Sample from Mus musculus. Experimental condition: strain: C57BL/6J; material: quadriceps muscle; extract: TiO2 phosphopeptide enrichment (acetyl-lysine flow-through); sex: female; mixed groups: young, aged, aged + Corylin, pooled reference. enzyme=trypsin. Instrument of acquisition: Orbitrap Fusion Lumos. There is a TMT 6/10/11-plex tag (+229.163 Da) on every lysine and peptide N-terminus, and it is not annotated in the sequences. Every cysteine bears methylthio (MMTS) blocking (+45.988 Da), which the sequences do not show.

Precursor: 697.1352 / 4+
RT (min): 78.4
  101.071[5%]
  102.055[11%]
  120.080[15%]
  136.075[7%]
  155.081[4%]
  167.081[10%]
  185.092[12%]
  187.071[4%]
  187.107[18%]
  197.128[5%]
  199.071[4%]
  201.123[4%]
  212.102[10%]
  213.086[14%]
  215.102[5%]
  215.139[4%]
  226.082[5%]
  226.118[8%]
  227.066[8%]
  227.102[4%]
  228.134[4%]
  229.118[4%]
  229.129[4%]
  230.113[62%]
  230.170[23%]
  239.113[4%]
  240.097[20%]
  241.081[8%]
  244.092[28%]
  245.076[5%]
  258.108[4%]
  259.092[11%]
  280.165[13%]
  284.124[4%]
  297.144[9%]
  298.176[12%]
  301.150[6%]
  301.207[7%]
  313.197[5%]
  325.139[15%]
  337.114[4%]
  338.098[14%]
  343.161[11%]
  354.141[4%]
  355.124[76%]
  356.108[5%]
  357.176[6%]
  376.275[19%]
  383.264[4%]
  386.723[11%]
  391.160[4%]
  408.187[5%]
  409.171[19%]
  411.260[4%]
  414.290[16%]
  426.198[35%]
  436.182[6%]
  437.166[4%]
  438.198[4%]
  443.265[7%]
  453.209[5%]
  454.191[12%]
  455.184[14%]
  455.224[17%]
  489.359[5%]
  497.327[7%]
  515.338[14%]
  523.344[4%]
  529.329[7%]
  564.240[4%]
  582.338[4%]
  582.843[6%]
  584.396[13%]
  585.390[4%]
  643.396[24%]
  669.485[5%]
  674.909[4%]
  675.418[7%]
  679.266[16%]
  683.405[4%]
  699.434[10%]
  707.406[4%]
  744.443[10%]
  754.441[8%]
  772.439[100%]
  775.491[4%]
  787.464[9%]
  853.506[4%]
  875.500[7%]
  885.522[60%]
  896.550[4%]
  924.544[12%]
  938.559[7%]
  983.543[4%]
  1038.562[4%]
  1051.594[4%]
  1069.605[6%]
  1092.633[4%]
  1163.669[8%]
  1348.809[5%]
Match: AITQELPSLLGS(ph)IGLGKNPGAPN
Estimated confidence: about even, 55%
Close rivals: AITQELPS(ph)LLGSIGLGKNPGAPN - about even, 40%
Taxon: Mus musculus
Peak labels, assuming the first: 230.113 = y2 | 301.150 = y3 | 455.224 = y5 | 983.543 = y8 | 301.207 = b1 | 414.290 = b2 | 515.338 = b3 | 643.396 = b4 | 772.439 = b5 | 885.522 = b6 | 1069.605 = b8 | 212.102 = y2-H2O | 213.086 = y2-NH3 | 284.124 = y3-NH3 | 438.198 = y5-NH3 | 497.327 = b3-H2O | 1051.594 = b8-H2O | 744.443 = a5 | 226.118 = internal PGA | 228.134 = internal GLG | 280.165 = internal LPS-H2O | 298.176 = internal LPS | 411.260 = internal LPSL | 529.329 = internal GKN | 585.390 = internal GLGK | 101.071 = Q immonium | 102.055 = E immonium | 230.170 = whole tag